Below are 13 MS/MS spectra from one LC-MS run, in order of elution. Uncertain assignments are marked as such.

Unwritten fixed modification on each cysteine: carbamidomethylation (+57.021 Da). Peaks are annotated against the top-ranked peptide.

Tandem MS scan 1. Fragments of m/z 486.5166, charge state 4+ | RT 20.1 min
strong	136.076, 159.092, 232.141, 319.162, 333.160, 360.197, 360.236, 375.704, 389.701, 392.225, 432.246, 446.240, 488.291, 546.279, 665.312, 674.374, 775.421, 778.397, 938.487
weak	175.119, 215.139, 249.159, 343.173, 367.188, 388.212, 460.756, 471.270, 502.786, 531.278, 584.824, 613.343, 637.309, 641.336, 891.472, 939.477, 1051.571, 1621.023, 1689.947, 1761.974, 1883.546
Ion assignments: 360.236 -> y3 +GRK | 488.291 -> y4 +Q | 674.374 -> y5 +W | 775.421 -> y6 +T | 388.212 -> y6++ | 938.487 -> y7 +Y | 1051.571 -> y8 +I | 641.336 -> b6 | 778.397 -> b7 +H | 389.701 -> b7++ | 891.472 -> b8 +I | 446.240 -> b8++ | 502.786 -> b9++ +I | 471.270 -> y4-NH3 | 613.343 -> a6 | 343.173 -> GRE internal | 136.076 -> imm(Y) | 159.092 -> imm(W)
Leading candidate: LGGREQHIIYTWQGRK via the M+1 peak, 0.99

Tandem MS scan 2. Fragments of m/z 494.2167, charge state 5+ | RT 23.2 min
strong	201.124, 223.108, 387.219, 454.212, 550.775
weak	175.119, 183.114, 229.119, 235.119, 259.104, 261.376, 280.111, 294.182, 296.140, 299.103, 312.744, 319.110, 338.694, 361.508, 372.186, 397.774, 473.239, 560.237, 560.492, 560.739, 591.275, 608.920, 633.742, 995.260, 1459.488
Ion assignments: 294.182 -> y2 +FK | 454.212 -> y3 +C | 591.275 -> y4 +H | 296.140 -> y4++ | 229.119 -> b2 +DL | 201.124 -> a2
Leading candidate: DLSYKDRHWHDDCFHCFK via the M+1 peak, 0.60

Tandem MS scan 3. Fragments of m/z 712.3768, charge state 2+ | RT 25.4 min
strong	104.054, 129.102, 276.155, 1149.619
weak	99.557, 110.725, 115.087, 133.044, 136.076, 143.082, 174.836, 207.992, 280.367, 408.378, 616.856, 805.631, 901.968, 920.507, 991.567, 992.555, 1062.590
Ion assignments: 276.155 -> y2 +EK | 920.507 -> y7 | 991.567 -> y8 +A | 1062.590 -> y9 +A | 1149.619 -> y10 +S | 143.082 -> b2 +AA | 129.102 -> y1-H2O | 115.087 -> a2 | 104.054 -> imm(M)
Leading candidate: AAMSAAQQFIKEK via the M+1 peak, 0.99

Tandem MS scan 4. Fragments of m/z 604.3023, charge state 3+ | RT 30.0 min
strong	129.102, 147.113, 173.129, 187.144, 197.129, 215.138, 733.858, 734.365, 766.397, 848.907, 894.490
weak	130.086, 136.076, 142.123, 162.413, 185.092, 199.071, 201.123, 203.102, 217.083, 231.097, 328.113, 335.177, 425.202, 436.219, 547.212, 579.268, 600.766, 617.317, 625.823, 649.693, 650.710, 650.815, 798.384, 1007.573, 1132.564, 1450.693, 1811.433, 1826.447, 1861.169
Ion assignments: 147.113 -> y1 +K | 335.177 -> y3 +GM | 436.219 -> y4 +T | 625.823 -> y11++ | 733.858 -> y13++ +SE | 798.384 -> y14++ +E | 848.907 -> y15++ +T | 215.138 -> b2 +IT | 129.102 -> y1-H2O | 130.086 -> y1-NH3 | 1132.564 -> y10-NH3 | 617.317 -> y11-NH3++ | 197.129 -> b2-H2O | 187.144 -> a2 | 734.365 -> y13++ 13C
Leading candidate: ITESETEISREVTGMK via the M+1 peak, 0.90

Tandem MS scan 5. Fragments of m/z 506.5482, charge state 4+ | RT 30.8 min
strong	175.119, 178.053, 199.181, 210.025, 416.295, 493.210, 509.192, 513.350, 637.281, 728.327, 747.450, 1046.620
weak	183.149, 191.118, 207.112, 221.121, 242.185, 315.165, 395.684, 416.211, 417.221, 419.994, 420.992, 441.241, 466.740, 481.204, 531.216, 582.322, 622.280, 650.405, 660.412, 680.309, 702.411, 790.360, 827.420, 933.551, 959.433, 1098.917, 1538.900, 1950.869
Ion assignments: 175.119 -> y1 +R | 416.295 -> y3 +IK | 513.350 -> y4 +P | 660.412 -> y5 +F | 747.450 -> y6 +S | 933.551 -> y8 +SV | 199.181 -> a2 | 509.192 -> PCNH internal | 622.280 -> PCNHI internal
Leading candidate: IIKPCNHILSVSFPIKR via the M+1 peak, 0.90

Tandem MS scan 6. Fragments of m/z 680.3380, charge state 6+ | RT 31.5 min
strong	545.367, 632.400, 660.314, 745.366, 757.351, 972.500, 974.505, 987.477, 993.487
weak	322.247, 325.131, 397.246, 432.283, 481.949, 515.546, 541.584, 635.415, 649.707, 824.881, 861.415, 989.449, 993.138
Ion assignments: 432.283 -> y4 | 545.367 -> y5 +I | 632.400 -> y6 +S | 745.366 -> b6 | 972.500 -> b8 +NL | 824.881 -> b14++ | 989.449 -> b17++ +TLD | 993.138 -> b26+++
Leading candidate: CTVLRDNLHTEGDHTLDVKMRPTATDTN(deam)SYSITIAK via the M+2 peak, 0.45; or CTVLRDNLHTEGDHTLDVKMRPTATDTNSYSITIAK via the M+3 peak, 0.10
Deamidation and a 13C precursor both add about 1 Da.

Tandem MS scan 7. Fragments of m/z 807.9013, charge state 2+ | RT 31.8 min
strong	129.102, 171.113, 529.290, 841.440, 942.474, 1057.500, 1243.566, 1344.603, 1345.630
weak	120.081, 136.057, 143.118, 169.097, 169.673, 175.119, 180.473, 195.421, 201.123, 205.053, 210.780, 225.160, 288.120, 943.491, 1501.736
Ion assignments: 175.119 -> y1 +R | 529.290 -> y4 +PAW | 841.440 -> y7 +PNT | 942.474 -> y8 +T | 1057.500 -> y9 +D | 1243.566 -> y11 +DA | 1344.603 -> y12 +T | 171.113 -> b2 +VA | 143.118 -> a2 | 169.097 -> PA internal | 201.123 -> VT internal | 288.120 -> TDA internal
Leading candidate: VAVTDADTPNTPAWR via the M+1 peak, 0.99

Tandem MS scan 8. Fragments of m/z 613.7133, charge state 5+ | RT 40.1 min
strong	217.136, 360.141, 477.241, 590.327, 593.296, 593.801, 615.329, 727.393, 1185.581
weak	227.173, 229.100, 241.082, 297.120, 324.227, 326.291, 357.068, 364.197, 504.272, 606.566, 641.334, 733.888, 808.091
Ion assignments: 477.241 -> y5 | 590.327 -> y6 +I | 727.393 -> y7 +H | 364.197 -> y7++ | 1185.581 -> y11 | 593.296 -> y11++ | 229.100 -> PM internal | 360.141 -> PMM internal | 593.801 -> y11++ 13C
Leading candidate: VTQGQEPPHLMSLFQGKPMMVHIGGTSR via the M+1 peak, 0.60

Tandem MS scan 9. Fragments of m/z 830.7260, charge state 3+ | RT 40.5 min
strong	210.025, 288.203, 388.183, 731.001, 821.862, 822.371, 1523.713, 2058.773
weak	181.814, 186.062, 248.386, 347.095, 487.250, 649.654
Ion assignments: 288.203 -> y2 +LR | 821.862 -> y13++ | 388.183 -> b4 | 487.250 -> b5 +V | 822.371 -> y13++ 13C
Leading candidate: SGKDVVFNPEEDDFEHQLDLR via the M+1 peak, 0.60

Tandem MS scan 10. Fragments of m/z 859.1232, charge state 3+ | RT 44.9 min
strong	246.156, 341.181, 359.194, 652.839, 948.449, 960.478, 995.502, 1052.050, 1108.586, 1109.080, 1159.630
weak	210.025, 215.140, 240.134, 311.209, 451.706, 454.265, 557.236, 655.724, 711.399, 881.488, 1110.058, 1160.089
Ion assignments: 246.156 -> y2 +AR | 652.839 -> y11++ | 995.502 -> y17++ | 1052.050 -> y18++ +I | 1108.586 -> y19++ +I | 359.194 -> b4 | 240.134 -> b3-H2O | 341.181 -> b4-H2O | 454.265 -> b5-H2O | 215.140 -> IT internal | 1109.080 -> y19++ 13C
Leading candidate: GSITIIAEEIKDNRVVNFEAEAR via the M+1 peak, 0.60

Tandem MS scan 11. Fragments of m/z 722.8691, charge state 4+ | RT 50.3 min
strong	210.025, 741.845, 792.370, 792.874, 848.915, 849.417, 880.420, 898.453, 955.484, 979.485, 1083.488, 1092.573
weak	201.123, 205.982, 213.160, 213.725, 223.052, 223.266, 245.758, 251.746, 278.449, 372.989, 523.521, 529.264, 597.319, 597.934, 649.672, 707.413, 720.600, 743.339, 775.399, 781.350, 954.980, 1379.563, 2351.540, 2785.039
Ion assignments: 1083.488 -> y10 | 741.845 -> y13++ +GWR | 792.370 -> y14++ +T | 848.915 -> y15++ +L | 898.453 -> y16++ +V | 954.980 -> y17++ +I | 781.350 -> b7 | 880.420 -> b8 +V | 979.485 -> b9 +V | 1092.573 -> b10 +I | 213.160 -> VI internal | 792.874 -> y14++ 13C | 849.417 -> y15++ 13C | 955.484 -> y17++ 13C
Leading candidate: GFFKEGDVVIVLTGWRPGSGYTNTMR via the M+1 peak, 0.90

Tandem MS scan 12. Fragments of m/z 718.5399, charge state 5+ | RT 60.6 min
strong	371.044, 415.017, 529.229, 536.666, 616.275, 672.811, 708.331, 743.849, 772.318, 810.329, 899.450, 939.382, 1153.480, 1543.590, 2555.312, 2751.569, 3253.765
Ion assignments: 616.275 -> y10++ | 672.811 -> y11++ +L | 708.331 -> y12++ +A | 743.849 -> y13++ +A | 939.382 -> b9 | 1153.480 -> b11 +VD | 772.318 -> b14++ +FNE
Leading candidate: ALDHNGDSEVDFNEFVVLVAALTCACHDRSPK via the M+2 peak, 0.90

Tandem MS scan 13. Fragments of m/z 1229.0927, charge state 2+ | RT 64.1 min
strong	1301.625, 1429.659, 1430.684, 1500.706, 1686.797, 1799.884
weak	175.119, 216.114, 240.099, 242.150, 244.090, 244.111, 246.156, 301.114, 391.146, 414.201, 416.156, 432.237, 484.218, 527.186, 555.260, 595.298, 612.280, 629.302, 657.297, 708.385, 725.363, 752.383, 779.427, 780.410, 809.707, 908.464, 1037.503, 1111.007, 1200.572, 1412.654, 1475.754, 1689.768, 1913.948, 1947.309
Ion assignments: 175.119 -> y1 +R | 246.156 -> y2 +A | 432.237 -> y3 +W | 595.298 -> y4 +Y | 708.385 -> y5 +L | 779.427 -> y6 +A | 908.464 -> y7 +E | 1037.503 -> y8 +E | 1200.572 -> y9 +Y | 1301.625 -> y10 +T | 1429.659 -> y11 +Q | 1500.706 -> y12 +A | 1686.797 -> y13 +W | 1799.884 -> y14 +I | 244.111 -> b2 +GW | 416.156 -> b4 +GD | 657.297 -> b6 +QL | 1412.654 -> y11-NH3 | 527.186 -> b5-NH3 | 752.383 -> b7-H2O | 216.114 -> a2 | 629.302 -> a6 | 242.150 -> QL internal | 301.114 -> GDQ internal | 414.201 -> GDQL internal
Leading candidate: GWGDQLIWAQTYEEALYWAR via the M+1 peak, 0.99

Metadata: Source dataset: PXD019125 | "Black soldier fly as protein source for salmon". Source organism: Salmo salar. The study tested how diets with graded levels of black soldier fly larvae meal or paste, replacing part of the protein of a fishmeal and plant protein control diet, affect gut health, immune response and the skin mucus proteome of pre-smolt Atlantic salmon. Seven diets (two controls, three larvae meal levels, two larvae paste levels) were fed to triplicate tanks for seven weeks, and skin mucus from three fish per diet was analysed by label-free proteomics. Sample details: material: skin mucus; time: 7 weeks of feeding. Protease: trypsin. The fragmentation method was HCD, and the measurements were made on Q Exactive.